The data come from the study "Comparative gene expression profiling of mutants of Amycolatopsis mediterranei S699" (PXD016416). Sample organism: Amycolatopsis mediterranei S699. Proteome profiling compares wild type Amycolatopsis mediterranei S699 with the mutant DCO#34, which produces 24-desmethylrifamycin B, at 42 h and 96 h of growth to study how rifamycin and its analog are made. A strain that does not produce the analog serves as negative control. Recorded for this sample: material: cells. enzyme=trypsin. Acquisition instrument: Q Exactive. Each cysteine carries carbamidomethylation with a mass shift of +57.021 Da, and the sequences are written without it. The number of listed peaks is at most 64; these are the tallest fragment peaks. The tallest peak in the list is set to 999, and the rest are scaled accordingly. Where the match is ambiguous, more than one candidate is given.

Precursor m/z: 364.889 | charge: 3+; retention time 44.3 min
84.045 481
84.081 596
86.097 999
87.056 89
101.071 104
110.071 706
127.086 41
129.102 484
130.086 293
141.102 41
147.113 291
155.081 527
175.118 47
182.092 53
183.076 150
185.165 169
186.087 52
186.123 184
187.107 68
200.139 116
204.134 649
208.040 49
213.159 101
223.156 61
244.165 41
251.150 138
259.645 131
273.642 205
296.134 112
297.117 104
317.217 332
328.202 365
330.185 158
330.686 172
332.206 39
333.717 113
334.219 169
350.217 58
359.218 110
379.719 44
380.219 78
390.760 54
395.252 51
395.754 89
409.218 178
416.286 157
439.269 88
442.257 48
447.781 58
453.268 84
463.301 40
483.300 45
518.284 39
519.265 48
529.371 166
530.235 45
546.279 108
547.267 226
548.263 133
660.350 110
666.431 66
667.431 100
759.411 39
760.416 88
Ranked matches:
1. QANLHLVIGK, near certain, 99%
Formula: C49H85N15O13
Calculated mass: 1091.6451 Da
Matched intensity: 73%
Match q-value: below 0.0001
Peak identities:
84.045 481 imm(Q-NH3)
84.081 596 imm(K-NH3)
86.097 999 imm(L/I)
87.056 89 imm(N)
101.071 104 a(1)
110.071 706 imm(H)
127.086 41 unknown
129.102 484 y(1)-H2O
130.086 293 y(1)-NH3
141.102 41 unknown
147.113 291 y(1)
155.081 527 unknown
175.118 47 unknown
182.092 53 b(2)-H2O
183.076 150 b(2)-NH3
185.165 169 internal-LV-CO
186.087 52 internal-AN
186.123 184 y(2)-H2O
187.107 68 y(2)-NH3
200.139 116 unknown
204.134 649 y(2)
208.040 49 unknown
213.159 101 internal-LV
223.156 61 internal-LH-CO
244.165 41 unknown
251.150 138 internal-LH
259.645 131 unknown
273.642 205 b(5)-H2O++
296.134 112 b(3)-H2O
297.117 104 b(3)-NH3
317.217 332 y(3)
328.202 365 unknown
330.185 158 b(6)-H2O++
330.686 172 unknown
332.206 39 unknown
333.717 113 y(6)++
334.219 169 unknown
350.217 58 internal-HLV
359.218 110 unknown
379.719 44 b(7)-H2O++
380.219 78 unknown
390.760 54 unknown
395.252 51 unknown
395.754 89 unknown
409.218 178 b(4)-H2O
416.286 157 y(4)
439.269 88 unknown
442.257 48 unknown
447.781 58 unknown
453.268 84 unknown
463.301 40 internal-LHLV
483.300 45 unknown
518.284 39 unknown
519.265 48 unknown
529.371 166 y(5)
530.235 45 unknown
546.279 108 b(5)-H2O
547.267 226 b(5)-NH3
548.263 133 unknown
660.350 110 b(6)-NH3
666.431 66 y(6)
667.431 100 unknown
759.411 39 b(7)-NH3
760.416 88 unknown